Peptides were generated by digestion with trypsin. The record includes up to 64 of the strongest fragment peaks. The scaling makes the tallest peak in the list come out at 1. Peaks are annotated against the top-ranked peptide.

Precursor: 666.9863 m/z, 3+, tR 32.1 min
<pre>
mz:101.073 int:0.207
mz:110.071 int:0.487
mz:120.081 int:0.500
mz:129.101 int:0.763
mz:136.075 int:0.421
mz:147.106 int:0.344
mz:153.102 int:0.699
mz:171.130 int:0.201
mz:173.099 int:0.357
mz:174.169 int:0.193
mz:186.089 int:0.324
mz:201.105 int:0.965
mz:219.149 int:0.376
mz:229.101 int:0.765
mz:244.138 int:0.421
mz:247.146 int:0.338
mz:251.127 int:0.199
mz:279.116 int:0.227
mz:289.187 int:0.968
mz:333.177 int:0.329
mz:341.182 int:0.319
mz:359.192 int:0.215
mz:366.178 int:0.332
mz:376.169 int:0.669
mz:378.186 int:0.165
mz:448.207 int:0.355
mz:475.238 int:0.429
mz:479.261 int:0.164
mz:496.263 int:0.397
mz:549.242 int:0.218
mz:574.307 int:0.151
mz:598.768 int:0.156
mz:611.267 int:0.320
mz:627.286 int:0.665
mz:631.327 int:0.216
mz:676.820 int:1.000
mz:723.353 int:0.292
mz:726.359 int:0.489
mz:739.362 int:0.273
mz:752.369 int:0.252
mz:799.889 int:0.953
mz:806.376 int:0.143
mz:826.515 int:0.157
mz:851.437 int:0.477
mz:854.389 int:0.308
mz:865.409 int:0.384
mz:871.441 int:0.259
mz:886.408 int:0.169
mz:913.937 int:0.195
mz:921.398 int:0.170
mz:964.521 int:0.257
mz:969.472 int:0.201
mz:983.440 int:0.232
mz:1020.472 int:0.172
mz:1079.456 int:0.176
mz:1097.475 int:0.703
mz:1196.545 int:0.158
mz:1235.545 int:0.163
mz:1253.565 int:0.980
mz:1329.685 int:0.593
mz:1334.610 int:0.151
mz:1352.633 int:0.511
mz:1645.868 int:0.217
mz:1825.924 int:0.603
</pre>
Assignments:
mz,ion
333.18,y3 +GEK
448.21,y4 +N[Deamidated]
611.27,y5 +Y
739.36,y6 +K
854.39,y7 +D
983.44,y8 +E
1097.48,y9 +N
549.24,y9^2+
1196.55,y10 +V
1253.57,y11 +G
627.29,y11^2+
1352.63,y12 +V
676.82,y12^2+
726.36,y13^2+ +V
799.89,y14^2+ +F
865.41,y15^2+ +M
913.94,y16^2+ +P
129.10,y1-H2O
1079.46,y9-H2O
1235.55,y11-H2O
376.17,int(PMF)
378.19,int(MFV)
475.24,int(PMFV)
574.31,int(PMFVV)
631.33,int(PMFVVG)
120.08,Imm-F
136.08,Imm-Y
Proposed sequence: TAPMFVVGVNEDKYN[Deamidated]GEK (0.98)
Calculated mass: 1997.9404 Da; Intensity explained: 48%; Stretches of unproven order: T1-A2, G16-K18